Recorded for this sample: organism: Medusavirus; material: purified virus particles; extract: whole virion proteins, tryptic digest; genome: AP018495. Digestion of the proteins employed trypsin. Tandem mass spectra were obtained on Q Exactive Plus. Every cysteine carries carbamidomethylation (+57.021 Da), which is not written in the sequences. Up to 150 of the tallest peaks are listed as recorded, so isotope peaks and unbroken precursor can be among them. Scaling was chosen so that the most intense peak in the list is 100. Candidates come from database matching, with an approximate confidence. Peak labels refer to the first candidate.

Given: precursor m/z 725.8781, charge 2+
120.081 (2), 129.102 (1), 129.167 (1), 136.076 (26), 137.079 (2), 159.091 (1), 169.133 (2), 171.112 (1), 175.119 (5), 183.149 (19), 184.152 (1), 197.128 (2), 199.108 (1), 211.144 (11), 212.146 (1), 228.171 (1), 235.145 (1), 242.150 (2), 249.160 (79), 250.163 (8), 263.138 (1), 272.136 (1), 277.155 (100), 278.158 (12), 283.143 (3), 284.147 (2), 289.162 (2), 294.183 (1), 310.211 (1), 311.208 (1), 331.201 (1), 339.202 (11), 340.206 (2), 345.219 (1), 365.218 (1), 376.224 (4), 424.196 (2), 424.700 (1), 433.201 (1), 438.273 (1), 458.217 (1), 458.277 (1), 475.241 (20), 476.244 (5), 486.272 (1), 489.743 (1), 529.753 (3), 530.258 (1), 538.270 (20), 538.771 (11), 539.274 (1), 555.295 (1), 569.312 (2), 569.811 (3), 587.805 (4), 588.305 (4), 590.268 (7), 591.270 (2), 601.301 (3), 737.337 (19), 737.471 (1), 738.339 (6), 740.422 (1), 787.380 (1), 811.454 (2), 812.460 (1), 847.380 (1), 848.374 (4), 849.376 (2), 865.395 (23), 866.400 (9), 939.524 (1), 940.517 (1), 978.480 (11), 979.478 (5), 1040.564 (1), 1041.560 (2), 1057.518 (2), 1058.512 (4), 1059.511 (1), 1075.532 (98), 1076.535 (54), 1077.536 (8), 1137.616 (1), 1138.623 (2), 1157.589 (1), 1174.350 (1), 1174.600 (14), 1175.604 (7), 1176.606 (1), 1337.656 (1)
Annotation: 175.119 (y1 +R), 289.162 (y2 +N), 475.241 (y3 +W), 590.268 (y4 +D), 737.337 (y5 +F), 865.395 (y6 +Q), 433.201 (y6^2), 978.480 (y7 +L), 489.743 (y7^2), 1075.532 (y8 +P), 538.270 (y8^2), 1174.600 (y9 +V), 587.805 (y9^2), 1337.656 (y10 +Y), 277.155 (b2 +IY), 376.224 (b3 +V), 272.136 (y2-NH3), 458.217 (y3-NH3), 847.380 (y6-H2O), 848.374 (y6-NH3), 424.196 (y6-H2O^2), 1057.518 (y8-H2O), 1058.512 (y8-NH3), 529.753 (y8-NH3^2), 249.160 (a2), 169.133 (internal VP-CO), 183.149 (internal PL-CO), 197.128 (internal VP), 211.144 (internal PL), 235.145 (internal YV-CO), 242.150 (internal LQ), 263.138 (internal YV), 310.211 (internal VPL), 339.202 (internal PLQ), 438.273 (internal VPLQ), 486.272 (internal PLQF), 601.301 (internal PLQFD), 787.380 (internal PLQFDW), 120.081 (imm. F), 136.076 (imm. Y), 159.091 (imm. W), 137.079 (imm. Y+i), 184.152 (internal PL-CO+i), 212.146 (internal PL+i), 250.163 (a2+i), 278.158 (b2+i), 340.206 (internal PLQ+i), 424.700 (y6-H2O^2+i), 476.244 (y3+i), 530.258 (y8-NH3^2+i), 538.771 (y8^2+i), 539.274 (y8^2+2i), 588.305 (y9^2+i), 591.270 (y4+i), 738.339 (y5+i), 849.376 (y6-NH3+i), 866.400 (y6+i), 979.478 (y7+i), 1059.511 (y8-NH3+i), 1076.535 (y8+i), 1077.536 (y8+2i), 1175.604 (y9+i), 1176.606 (y9+2i)
Leading candidate: IYVPLQFDWNR
Conf.: 99%
Not ruled out: n/a
Mods: none
Calculated monoisotopic mass: 1449.7405 Da
Precursor mass error: +0.8 ppm
Share of listed intensity explained: 95%
Cleavages seen: 10 of 10
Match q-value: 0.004
Neutral mass: 1449.742 Da
Termini: one end was not made by the enzyme